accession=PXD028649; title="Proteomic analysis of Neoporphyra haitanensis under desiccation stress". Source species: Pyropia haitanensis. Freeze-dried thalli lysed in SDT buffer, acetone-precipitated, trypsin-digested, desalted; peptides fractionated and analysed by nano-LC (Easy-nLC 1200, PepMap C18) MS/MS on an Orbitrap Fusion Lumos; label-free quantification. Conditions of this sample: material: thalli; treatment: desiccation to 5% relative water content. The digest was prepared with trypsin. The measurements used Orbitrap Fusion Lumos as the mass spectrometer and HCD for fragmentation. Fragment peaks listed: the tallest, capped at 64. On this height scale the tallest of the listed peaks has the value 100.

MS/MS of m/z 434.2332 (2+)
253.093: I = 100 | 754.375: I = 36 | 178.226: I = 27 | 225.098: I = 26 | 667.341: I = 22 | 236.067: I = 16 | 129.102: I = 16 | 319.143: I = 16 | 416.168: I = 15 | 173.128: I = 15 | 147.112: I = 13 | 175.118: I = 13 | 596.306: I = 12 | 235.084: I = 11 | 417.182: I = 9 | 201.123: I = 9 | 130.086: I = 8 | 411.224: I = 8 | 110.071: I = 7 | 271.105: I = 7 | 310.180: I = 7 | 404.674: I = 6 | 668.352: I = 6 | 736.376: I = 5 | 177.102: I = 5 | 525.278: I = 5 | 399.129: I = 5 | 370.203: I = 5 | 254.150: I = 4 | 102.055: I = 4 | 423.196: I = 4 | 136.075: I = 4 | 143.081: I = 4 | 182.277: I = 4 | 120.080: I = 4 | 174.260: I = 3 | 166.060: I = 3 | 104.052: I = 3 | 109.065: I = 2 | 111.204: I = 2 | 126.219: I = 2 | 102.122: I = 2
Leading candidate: LSAANTYK, probability 99%
Chemical formula: C38H62N10O13; Calculated monoisotopic mass: 866.4498 Da; Mass error: +2.4 ppm; Matched intensity: 32%; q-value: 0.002
Marked peaks: y7 at 754.375; y6 at 667.341; y1-H2O at 129.102; a2 at 173.128; y1 at 147.112; y5 at 596.306; b2 at 201.123; y1-NH3 at 130.086; y3 at 411.224; y2 at 310.180; b3-H2O at 254.150; imm. Y at 136.075